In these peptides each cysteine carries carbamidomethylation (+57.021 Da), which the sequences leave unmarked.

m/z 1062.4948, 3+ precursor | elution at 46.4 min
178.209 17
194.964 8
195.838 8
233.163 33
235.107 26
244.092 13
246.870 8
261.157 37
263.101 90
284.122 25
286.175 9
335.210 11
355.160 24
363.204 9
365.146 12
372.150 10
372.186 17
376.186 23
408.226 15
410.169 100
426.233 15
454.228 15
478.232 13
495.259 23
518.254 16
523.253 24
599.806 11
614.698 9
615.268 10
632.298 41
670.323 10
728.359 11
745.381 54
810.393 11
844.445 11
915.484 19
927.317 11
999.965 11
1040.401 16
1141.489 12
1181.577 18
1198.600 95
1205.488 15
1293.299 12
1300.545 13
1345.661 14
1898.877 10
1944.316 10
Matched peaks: 261.16 -> y2, 518.25 -> y4, 632.30 -> y5, 745.38 -> y6, 844.45 -> y7, 915.48 -> y8, 1198.60 -> y11, 599.81 -> y11^2, 1345.66 -> y12, 263.10 -> b2, 410.17 -> b3, 523.25 -> b4, 670.32 -> b5, 372.19 -> y3-NH3, 615.27 -> y5-NH3, 728.36 -> y6-NH3, 1181.58 -> y11-NH3, 1141.49 -> b10-H2O, 235.11 -> a2, 495.26 -> a4, 244.09 -> internal NE, 284.12 -> internal PGE, 355.16 -> internal PGEA, 372.15 -> internal NEQ, 376.19 -> internal DFI, 408.23 -> internal FIF, 454.23 -> internal PGEAV
Suggested sequence: FDFIFLGM(+15.99)GDDGHTASLFPGEAVLNEQNK (90%)
Modifications: oxidation on M8
Elemental formula: C143H209N35O46S
Calculated monoisotopic mass: 3184.4812 Da
Error: -5.8 ppm
From protein: 6-phosphogluconolactonase (pgl, A5FAH5)
Position in protein: 132-160
Observed mass: 3184.463 Da

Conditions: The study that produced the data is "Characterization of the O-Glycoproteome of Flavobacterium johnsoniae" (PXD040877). Sample: Flavobacterium johnsoniae UW101. Sample conditions: strain: UW101; material: soluble fraction; extract: SDS-PAGE gel bands, trypsin digest. The peptides result from digestion with trypsin. Recorded on Orbitrap Fusion Lumos.